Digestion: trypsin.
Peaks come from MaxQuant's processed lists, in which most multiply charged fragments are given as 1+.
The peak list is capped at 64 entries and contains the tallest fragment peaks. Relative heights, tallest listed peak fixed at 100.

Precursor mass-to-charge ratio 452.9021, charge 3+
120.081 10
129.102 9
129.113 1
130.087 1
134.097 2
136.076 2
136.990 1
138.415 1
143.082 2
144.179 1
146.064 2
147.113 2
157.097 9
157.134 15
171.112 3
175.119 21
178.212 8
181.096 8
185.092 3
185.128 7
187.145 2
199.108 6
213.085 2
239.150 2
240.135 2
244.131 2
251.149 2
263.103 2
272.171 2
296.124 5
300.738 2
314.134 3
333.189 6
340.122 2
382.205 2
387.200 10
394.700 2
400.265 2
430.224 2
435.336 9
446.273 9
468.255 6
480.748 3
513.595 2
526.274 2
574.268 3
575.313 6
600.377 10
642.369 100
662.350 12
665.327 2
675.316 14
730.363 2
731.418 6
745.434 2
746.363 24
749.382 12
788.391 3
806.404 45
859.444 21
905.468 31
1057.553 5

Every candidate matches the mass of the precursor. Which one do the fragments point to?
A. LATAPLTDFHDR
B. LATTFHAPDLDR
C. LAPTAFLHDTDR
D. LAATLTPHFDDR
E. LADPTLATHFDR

E

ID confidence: 0.99
Fragment assignments:
y1 +R 175.119
y4 +HFD 574.268
y5 +T 675.316
y6 +A 746.363
y7 +L 859.444
y7++ 430.224
y8++ +T 480.748
y9 +P 1057.553
b2 +LA 185.128
a2 157.134
DPT-H2O internal 296.124
DPT internal 314.134
immonium F 120.081
immonium R 129.113